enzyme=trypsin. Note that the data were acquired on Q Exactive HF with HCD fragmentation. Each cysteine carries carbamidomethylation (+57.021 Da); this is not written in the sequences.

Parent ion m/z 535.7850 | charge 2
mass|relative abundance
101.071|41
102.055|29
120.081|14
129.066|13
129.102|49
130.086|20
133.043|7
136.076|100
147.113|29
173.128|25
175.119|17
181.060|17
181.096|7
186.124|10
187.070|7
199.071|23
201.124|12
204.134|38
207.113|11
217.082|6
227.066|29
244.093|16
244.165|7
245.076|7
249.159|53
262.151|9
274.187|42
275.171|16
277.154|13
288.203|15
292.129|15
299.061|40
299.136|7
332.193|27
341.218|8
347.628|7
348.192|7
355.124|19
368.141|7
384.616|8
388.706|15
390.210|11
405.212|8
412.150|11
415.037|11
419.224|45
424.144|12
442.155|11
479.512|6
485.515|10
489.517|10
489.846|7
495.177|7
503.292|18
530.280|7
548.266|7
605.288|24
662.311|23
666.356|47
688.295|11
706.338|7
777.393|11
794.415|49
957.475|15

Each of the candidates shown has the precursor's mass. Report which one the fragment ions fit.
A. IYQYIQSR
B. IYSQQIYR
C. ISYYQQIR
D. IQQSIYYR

A
b and y ions matched in the spectrum: 9 for A, 4 for B, 4 for C and 2 for D.

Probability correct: 99%
Fragment assignments: 175.119 = y1; 262.151 = y2; 390.210 = y3; 503.292 = y4; 666.356 = y5; 794.415 = y6; 957.475 = y7; 277.154 = b2; 405.212 = b3; 777.393 = y6-17; 388.706 = y6-18(2+); 249.159 = a2; 101.071 = imm(Q); 136.076 = imm(Y)